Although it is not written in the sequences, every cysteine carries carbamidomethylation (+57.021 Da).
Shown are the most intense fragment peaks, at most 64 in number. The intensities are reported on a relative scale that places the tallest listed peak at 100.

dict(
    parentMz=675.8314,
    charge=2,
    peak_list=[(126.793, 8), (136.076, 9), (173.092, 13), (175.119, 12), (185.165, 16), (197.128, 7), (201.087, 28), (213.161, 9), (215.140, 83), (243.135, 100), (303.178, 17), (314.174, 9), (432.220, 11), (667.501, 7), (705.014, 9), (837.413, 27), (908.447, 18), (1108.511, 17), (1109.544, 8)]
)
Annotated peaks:
ion	m/z
y1	175.119
y2	303.178
y3	432.220
y6	837.413
y7	908.447
b2	243.135
b3	314.174
a2	215.140
internal-EA-CO	173.092
internal-EA	201.087
Imm-Y	136.076
Candidate sequences:
  LEAEAYELEQR, 99%
Mods: none
Chemical formula: C58H91N15O22
Monoisotopic mass: 1349.6463 Da
Precursor mass error: +1.4 ppm
Explained intensity: 80%
Bond coverage: 7 of 10
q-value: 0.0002
Taxon: Sordaria macrospora

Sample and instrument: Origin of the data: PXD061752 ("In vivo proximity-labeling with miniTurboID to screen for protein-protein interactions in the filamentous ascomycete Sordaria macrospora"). The biological source of the sample is Sordaria macrospora. The sample: material: mycelium, biotin affinity-enriched proteins; medium: Biomalt maize medium. The peptides come from proteins digested with trypsin. Mass spectrometer used: Q Exactive HF. Fragments with a clear isotope pattern were recalculated as singly charged ions.